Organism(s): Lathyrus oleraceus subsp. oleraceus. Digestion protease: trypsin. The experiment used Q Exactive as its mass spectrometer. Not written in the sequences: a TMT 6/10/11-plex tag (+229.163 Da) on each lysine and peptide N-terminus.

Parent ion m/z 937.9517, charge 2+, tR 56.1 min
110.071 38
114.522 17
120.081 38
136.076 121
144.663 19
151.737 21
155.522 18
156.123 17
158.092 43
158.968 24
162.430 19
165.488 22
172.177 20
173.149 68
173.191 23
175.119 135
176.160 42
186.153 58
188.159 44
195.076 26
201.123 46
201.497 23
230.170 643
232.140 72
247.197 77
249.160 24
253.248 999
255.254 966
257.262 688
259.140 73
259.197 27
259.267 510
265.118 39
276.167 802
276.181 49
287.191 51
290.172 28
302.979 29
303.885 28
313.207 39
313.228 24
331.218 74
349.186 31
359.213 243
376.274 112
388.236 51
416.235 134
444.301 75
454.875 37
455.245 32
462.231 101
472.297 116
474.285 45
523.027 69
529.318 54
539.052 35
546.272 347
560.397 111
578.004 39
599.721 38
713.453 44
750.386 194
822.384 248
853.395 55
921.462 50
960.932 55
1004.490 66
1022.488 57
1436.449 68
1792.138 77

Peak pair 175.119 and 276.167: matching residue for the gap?
The gap is 101.048, which matches threonine (T), residue mass 101.048.

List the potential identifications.
GSGDFEVTYLDADTR, 99%

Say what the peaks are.
175.119 y1 +R, 276.167 y2 +T, 462.231 y4 +AD, 287.191 b1 +G, 546.272 b4 +SGD, 822.384 b6 +FE, 158.092 y1-NH3, 259.140 y2-NH3, 1004.490 b8-H2O, 259.197 a1, 120.081 Imm-F, 136.076 Imm-Y, 230.170 intact tag

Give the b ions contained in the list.
b1, b4 and b6.

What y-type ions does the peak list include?
y1, y2 and y4.